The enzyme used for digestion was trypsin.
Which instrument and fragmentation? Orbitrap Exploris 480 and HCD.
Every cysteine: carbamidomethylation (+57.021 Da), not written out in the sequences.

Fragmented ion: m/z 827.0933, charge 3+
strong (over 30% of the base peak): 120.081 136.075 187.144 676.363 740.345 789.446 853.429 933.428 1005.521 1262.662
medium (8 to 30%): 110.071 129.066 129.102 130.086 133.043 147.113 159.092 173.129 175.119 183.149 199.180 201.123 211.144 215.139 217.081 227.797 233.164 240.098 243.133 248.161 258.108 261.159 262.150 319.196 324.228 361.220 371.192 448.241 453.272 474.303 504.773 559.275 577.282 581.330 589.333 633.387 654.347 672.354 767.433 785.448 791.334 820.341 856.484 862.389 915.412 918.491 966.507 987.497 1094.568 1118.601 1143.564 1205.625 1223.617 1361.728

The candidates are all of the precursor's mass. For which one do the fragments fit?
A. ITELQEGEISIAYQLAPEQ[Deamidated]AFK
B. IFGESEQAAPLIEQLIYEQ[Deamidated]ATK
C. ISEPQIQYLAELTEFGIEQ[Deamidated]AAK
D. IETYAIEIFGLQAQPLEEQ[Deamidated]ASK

Chosen: B (IFGESEQAAPLIEQLIYEQ[Deamidated]ATK). Ion matches (b and y): 2 for A, 14 for B, 2 for C and 2 for D.

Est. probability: 99%
Fragment annotation:
147.11	y1+
248.16	y2+
319.20	y3+
448.24	y4+
577.28	y5+
740.35	y6+
853.43	y7+
966.51	y8+
1094.57	y9+
1223.62	y10+
261.16	b2+
862.39	b8+
933.43	b9+
1143.56	b11+
129.10	y1-H2O+
130.09	y1-NH3+
559.28	y5-H2O+
915.41	b9-H2O+
233.16	a2+
324.23	internal PLI
371.19	internal IEQ
453.27	internal PLIE
581.33	internal PLIEQ
120.08	imm. F
136.08	imm. Y
Probable second peptide in the scan: TLEQSLLATCVGSISELSDLVSR (3+, m/z 826.76): y1+ 175.12, b2+ 215.14, y2+ 262.15, y3+ 361.22, y4+ 474.30, y5+ 589.33, b6+ 672.35, y6+ 676.36, y7+ 789.45, y8+ 918.49, y9+ 1005.52, y10+ 1118.60, y12+ 1262.66, y13+ 1361.73